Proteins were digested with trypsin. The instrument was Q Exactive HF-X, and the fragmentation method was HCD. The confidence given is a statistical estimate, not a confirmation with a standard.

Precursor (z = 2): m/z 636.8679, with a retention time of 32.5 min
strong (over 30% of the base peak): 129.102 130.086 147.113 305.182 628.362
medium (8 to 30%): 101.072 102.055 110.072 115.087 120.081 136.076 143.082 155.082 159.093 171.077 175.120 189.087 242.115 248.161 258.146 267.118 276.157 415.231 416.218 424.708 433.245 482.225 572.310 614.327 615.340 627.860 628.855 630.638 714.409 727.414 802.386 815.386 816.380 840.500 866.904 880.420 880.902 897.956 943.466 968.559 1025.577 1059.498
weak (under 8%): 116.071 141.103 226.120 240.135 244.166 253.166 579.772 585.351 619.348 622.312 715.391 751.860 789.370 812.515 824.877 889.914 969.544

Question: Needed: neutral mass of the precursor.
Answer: By the relation M = (m/z − 1.00728) × 2, M is 1271.721 Da.

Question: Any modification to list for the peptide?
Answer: Negative.

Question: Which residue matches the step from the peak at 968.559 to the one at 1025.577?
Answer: Observed difference: 57.018. Matching residue: glycine (G). Residue mass: 57.021.

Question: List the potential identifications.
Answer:
  RQTVELLQGTK (prob. 99%)

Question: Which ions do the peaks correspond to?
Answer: imm. Q 101.07, imm. E 102.06, y(1)-H2O 129.10, y(1)-NH3 130.09, y(1) 147.11, y(2) 248.16, y(3) 305.18, y(4)-H2O 415.23, y(4)-NH3 416.22, y(4) 433.25, b(5) 614.33, precursor-H2O++ 627.86, precursor-NH3++ 628.36, b(6) 727.41, b(7) 840.50, b(8) 968.56, b(9) 1025.58

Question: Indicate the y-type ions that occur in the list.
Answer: y1, y2, y3 and y4.